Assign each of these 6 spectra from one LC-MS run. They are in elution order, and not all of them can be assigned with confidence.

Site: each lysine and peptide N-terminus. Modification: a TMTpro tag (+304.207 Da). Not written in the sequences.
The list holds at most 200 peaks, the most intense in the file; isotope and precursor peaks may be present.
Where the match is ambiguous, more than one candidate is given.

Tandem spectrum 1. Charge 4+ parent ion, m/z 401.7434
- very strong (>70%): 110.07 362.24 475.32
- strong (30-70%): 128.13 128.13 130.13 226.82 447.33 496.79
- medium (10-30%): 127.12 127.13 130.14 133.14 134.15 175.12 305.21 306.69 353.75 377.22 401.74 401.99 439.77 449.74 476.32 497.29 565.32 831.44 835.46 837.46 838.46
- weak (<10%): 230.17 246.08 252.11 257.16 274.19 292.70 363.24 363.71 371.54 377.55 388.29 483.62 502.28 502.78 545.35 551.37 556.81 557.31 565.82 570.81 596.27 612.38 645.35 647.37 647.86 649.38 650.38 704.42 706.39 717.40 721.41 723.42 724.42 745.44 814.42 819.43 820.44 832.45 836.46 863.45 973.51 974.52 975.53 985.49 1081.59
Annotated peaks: 110.07 immonium H | 127.12 reporter ion | 127.13 reporter ion | 128.13 reporter ion | 128.13 reporter ion | 130.13 reporter ion | 130.14 reporter ion | 133.14 reporter ion | 134.15 reporter ion | 175.12 y1 | 252.11 int HN | 257.16 y2-NH3 | 274.19 y2 | 305.21 tag ion | 306.69 b3++ | 353.75 y3++ | 362.24 b1 | 363.24 b1 iso1 | 363.71 b4++ | 377.22 y7+++ | 377.55 y7+++ iso1 | 401.74 p++++ | 401.99 p++++ iso1 | 439.77 y5++ | 447.33 a2 | 449.74 b6++ | 475.32 b2 | 476.32 b2 iso1 | 496.79 y6++ | 497.29 y6++ iso1 | 556.81 y7-NH3++ | 557.31 y7-NH3++ iso1 | 565.32 y7++ | 565.82 y7++ iso1 | 612.38 b3
Best hit: GIHNGDKVR (prob. 0.99)
Mods: only the fixed ones

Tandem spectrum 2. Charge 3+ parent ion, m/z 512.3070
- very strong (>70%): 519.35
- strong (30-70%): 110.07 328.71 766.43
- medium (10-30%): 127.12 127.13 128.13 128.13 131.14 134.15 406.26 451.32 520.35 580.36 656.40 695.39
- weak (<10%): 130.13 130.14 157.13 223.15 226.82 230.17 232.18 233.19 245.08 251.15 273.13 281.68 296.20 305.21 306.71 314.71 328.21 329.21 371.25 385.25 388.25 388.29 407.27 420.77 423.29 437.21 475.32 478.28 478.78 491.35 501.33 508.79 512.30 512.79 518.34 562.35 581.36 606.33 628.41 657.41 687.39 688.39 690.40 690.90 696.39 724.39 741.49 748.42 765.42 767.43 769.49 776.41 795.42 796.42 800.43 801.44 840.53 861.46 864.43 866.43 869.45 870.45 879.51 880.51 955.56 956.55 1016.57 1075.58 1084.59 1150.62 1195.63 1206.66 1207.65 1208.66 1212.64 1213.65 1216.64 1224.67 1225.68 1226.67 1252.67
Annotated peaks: 110.07 immonium H | 127.12 reporter ion | 127.13 reporter ion | 128.13 reporter ion | 128.13 reporter ion | 130.13 reporter ion | 130.14 reporter ion | 131.14 reporter ion | 134.15 reporter ion | 223.15 int LH-CO | 245.08 int DE | 251.15 int LH | 281.68 y2-H2O++ | 305.21 tag ion | 328.71 b3++ | 329.21 b3++ iso1 | 385.25 b4++ | 406.26 b1 | 407.27 b1 iso1 | 420.77 b5++ | 437.21 int HLAD | 451.32 y1 | 478.28 b6++ | 478.78 b6++ iso1 | 491.35 a2 | 501.33 b2-H2O | 508.79 y6++ | 519.35 b2 | 520.35 b2 iso1 | 562.35 y2-H2O | 580.36 y2 | 581.36 y2 iso1 | 628.41 a3 | 656.40 b3 | 657.41 b3 iso1 | 695.39 y3 | 696.39 y3 iso1 | 741.49 a4 | 748.42 y4-H2O | 766.43 y4 | 767.43 y4 iso1 | 769.49 b4 | 840.53 b5 | 879.51 y5 | 880.51 y5 iso1 | 955.56 b6 | 956.55 b6 iso1 | 1016.57 y6 | 1084.59 b7
Best hit: TLHLADEK (prob. 0.99)
Mods: only the fixed ones

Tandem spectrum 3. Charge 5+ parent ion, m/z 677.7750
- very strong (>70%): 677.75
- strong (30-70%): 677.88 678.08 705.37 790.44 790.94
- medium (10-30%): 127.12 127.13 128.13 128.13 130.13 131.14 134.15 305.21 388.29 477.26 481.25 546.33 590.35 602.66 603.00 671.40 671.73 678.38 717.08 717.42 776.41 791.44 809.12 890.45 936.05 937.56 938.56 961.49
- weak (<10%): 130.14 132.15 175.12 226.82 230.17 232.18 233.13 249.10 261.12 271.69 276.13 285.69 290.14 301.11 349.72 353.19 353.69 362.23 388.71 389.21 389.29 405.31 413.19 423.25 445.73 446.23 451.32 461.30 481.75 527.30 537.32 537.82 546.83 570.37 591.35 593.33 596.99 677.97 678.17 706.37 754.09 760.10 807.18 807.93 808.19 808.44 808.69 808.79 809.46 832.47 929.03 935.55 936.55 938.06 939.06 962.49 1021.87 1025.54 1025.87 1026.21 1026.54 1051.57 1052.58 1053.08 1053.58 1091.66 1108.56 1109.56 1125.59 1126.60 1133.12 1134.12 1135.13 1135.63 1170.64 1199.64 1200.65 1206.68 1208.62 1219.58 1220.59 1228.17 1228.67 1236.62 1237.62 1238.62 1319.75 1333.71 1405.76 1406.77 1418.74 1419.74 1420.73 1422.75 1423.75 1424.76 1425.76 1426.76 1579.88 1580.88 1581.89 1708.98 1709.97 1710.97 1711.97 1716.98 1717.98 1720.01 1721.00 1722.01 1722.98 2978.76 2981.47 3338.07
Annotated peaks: 127.12 reporter ion | 127.13 reporter ion | 128.13 reporter ion | 128.13 reporter ion | 130.13 reporter ion | 130.14 reporter ion | 131.14 reporter ion | 132.15 reporter ion | 134.15 reporter ion | 175.12 y1 | 233.13 int PY-CO | 261.12 int PY | 276.13 int FQ | 290.14 y2 | 301.11 int DAN | 305.21 tag ion | 362.23 b1 | 413.19 int FQH | 477.26 b2 | 527.30 y10+++ | 537.32 y6-H2O++ | 537.82 y6-NH3++ | 546.33 y6++ | 546.83 y6++ iso1 | 570.37 int HK | 590.35 b3 | 591.35 b3 iso1 | 602.66 b11+++ | 603.00 b11+++ iso1 | 671.40 y11+++ | 671.73 y11+++ iso1 | 705.37 b4 | 706.37 b4 iso1 | 717.08 y12+++ | 717.42 y12+++ iso1 | 776.41 b5 | 790.44 y10++ | 790.94 y10++ iso1 | 791.44 y10++ iso2 | 808.79 y14+++ | 809.12 y14+++ iso1 | 809.46 y14+++ iso2 | 832.47 y15+++ | 890.45 b6 | 961.49 b7 | 962.49 b7 iso1 | 1091.66 y6 | 1108.56 b8 | 1109.56 b8 iso1 | 1206.68 y7 | 1208.62 a9 | 1219.58 b9-NH3 | 1220.59 b9-NH3 iso1 | 1236.62 b9 | 1237.62 b9 iso1 | 1238.62 b9 iso2 | 1319.75 y8 | 1579.88 y10 | 1580.88 y10 iso1 | 1581.89 y10 iso2
Best hit: GDIDANAFQHKPYLDQQLKDR (prob. 0.65) or GDIDANAFQHKPYLDQQIKDR (prob. 0.35)
I/L variants: identical fragment masses.

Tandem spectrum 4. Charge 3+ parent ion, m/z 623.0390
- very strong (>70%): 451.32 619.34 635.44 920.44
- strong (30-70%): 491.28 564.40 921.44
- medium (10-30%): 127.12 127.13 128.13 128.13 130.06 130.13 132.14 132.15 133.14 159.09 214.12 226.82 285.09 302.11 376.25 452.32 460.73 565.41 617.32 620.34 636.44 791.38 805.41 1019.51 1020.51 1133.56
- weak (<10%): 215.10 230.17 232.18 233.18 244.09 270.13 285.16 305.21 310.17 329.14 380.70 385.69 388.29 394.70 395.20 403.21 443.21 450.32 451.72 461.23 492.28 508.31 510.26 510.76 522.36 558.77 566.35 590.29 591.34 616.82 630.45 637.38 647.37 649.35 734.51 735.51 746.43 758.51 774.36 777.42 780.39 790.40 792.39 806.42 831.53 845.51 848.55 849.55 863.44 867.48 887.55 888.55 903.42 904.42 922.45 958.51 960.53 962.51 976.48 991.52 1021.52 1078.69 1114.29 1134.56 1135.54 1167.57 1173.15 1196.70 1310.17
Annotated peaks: 127.12 reporter ion | 127.13 reporter ion | 128.13 reporter ion | 128.13 reporter ion | 130.13 reporter ion | 132.14 reporter ion | 132.15 reporter ion | 133.14 reporter ion | 305.21 tag ion | 451.32 y1 | 452.32 y1 iso1 | 566.35 y2 | 619.34 y9++ | 630.45 b3 | 637.38 y3 | 758.51 b5 | 867.48 y5 | 887.55 b6 | 888.55 b6 iso1
Best hit: IVIAGEITEADK (prob. 0.95)
Mods: only the fixed ones
Likely interfering peptide: ADQWDVNVALK (3+, m/z 623.02): 491.28 b2 | 564.40 y2 | 635.44 y3 | 734.51 y4 | 805.41 b4 | 848.55 y5 | 920.44 b5 | 1019.51 b6 | 1133.56 b7

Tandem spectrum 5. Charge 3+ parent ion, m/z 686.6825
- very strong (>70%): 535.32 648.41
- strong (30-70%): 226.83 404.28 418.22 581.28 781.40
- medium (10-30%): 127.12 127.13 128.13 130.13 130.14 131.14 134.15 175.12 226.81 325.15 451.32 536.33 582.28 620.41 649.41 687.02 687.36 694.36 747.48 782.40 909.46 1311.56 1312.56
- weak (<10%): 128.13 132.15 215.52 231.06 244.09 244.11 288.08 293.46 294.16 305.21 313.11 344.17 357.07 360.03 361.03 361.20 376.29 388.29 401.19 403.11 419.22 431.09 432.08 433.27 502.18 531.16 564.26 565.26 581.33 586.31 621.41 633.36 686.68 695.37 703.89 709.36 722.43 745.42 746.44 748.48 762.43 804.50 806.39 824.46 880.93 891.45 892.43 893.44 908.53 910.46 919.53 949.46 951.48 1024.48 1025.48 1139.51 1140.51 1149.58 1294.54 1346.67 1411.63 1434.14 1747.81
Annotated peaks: 127.12 reporter ion | 127.13 reporter ion | 128.13 reporter ion | 128.13 reporter ion | 130.13 reporter ion | 130.14 reporter ion | 131.14 reporter ion | 132.15 reporter ion | 134.15 reporter ion | 175.12 y1 | 231.06 int DD | 244.09 int DQ | 244.11 int GW | 288.08 int GDD | 305.21 tag ion | 344.17 y2-NH3 | 361.20 y2 | 376.29 a1 | 401.19 y3-NH3 | 403.11 int GDDD | 404.28 b1 | 418.22 y3 | 419.22 y3 iso1 | 535.32 b2 | 536.33 b2 iso1 | 564.26 y4-NH3 | 565.26 y4-NH3 iso1 | 581.28 y4 | 582.28 y4 iso1 | 620.41 a3 | 621.41 a3 iso1 | 648.41 b3 | 649.41 b3 iso1 | 686.68 p+++ | 694.36 y5 | 695.37 y5 iso1 | 747.48 b4 | 748.48 b4 iso1 | 781.40 y6 | 782.40 y6 iso1 | 804.50 b5 | 891.45 y7-H2O | 892.43 y7-NH3 | 893.44 y7-NH3 iso1 | 909.46 y7 | 910.46 y7 iso1 | 919.53 b6 | 1024.48 y8 | 1025.48 y8 iso1 | 1139.51 y9 | 1140.51 y9 iso1 | 1149.58 b8 | 1294.54 y11-NH3 | 1311.56 y11 | 1312.56 y11 iso1 | 1346.67 b10-H2O
Best hit: VMIVGDDDQSIYGWR (prob. 0.99)
Mods: only the fixed ones

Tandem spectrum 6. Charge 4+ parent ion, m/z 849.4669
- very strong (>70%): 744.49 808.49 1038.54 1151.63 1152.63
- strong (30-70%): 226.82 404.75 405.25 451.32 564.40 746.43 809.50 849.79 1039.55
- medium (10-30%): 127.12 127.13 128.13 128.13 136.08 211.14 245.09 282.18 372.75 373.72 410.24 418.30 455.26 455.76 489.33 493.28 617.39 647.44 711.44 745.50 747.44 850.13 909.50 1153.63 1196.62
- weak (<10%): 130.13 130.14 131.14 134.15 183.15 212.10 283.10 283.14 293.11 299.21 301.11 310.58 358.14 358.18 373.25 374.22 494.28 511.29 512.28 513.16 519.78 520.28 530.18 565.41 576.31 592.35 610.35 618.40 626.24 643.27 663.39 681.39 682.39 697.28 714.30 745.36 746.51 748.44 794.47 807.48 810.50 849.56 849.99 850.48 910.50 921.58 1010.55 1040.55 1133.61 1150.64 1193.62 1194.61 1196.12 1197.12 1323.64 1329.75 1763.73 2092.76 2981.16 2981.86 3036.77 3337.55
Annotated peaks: 127.12 reporter ion | 127.13 reporter ion | 128.13 reporter ion | 128.13 reporter ion | 130.13 reporter ion | 130.14 reporter ion | 131.14 reporter ion | 134.15 reporter ion | 136.08 immonium Y | 183.15 int IP-CO | 211.14 int IP | 245.09 int PM(ox) | 282.18 int PLA | 293.11 int EY | 301.11 int AND | 358.14 int DGAN | 358.18 int LPM(ox) | 372.75 y4-CH4SO++ | 373.25 y4-CH4SO++ iso1 | 404.75 y4++ | 405.25 y4++ iso1 | 410.24 int PLAQ | 418.30 b1 | 451.32 y1 | 489.33 b2 | 511.29 int PLAQT | 564.40 y2 | 565.41 y2 iso1 | 610.35 int PLAQTV | 617.39 b3 | 618.40 b3 iso1 | 647.44 y3-CH4SO | 711.44 y3 | 744.49 y4-CH4SO | 745.50 y4-CH4SO iso1 | 746.43 b4 | 746.51 y4-CH4SO iso2 | 747.44 b4 iso1 | 748.44 b4 iso2 | 808.49 y4 | 809.50 y4 iso1 | 810.50 y4 iso2 | 909.50 b5 | 910.50 b5 iso1 | 921.58 y5 | 1010.55 a6 | 1038.54 b6 | 1039.55 b6 iso1 | 1040.55 b6 iso2 | 1133.61 b7-H2O | 1150.64 y7 | 1151.63 b7 | 1152.63 b7 iso1 | 1153.63 b7 iso2
Best hit: LAQEYEIPLAQTVAIGDGANDLPM(ox)IK (prob. 0.99)
Mods: oxidation on M24

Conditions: The protease here was trypsin. MS instrument: Orbitrap Fusion Lumos.